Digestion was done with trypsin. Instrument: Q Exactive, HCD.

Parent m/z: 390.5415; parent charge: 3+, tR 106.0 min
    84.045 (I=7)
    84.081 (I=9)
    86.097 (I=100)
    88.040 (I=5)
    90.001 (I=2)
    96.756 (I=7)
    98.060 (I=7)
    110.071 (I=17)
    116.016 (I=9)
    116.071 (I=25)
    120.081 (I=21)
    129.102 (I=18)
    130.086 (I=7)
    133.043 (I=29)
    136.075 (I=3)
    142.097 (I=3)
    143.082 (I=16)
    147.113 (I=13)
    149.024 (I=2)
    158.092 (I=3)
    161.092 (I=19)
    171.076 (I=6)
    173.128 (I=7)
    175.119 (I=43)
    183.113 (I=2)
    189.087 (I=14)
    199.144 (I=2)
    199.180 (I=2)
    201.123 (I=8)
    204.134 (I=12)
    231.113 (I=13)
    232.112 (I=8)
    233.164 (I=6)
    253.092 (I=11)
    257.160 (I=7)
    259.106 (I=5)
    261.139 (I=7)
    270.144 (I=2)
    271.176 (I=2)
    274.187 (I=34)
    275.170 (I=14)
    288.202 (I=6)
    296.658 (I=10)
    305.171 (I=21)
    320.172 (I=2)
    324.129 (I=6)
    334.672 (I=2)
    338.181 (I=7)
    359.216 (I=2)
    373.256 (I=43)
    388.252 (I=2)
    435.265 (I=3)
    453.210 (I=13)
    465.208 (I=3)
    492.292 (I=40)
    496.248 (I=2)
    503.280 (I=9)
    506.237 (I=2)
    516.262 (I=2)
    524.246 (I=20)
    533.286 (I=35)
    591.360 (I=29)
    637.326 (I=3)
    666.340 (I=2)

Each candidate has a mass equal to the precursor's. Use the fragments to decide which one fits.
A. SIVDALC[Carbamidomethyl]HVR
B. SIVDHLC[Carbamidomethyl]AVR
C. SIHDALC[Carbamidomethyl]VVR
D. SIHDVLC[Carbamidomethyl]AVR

Option C: SIHDALC[Carbamidomethyl]VVR.

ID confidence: 99%
Peak assignments: {"y1": 175.119, "y2": 274.187, "y3": 373.256, "y4": 533.286, "b2": 201.123, "b3": 338.181, "b4": 453.210, "b5": 524.246, "b6": 637.326, "y1-NH3": 158.092, "y2-NH3": 257.160, "y4-NH3": 516.262, "b2-H2O": 183.113, "b3-H2O": 320.172, "b5-H2O": 506.237, "a2": 173.128, "a5": 496.248, "internal VV": 199.144, "internal HD": 253.092, "internal HDA": 324.129, "immonium L/I": 86.097, "immonium D": 88.040, "immonium H": 110.071, "immonium C(cam)": 133.043}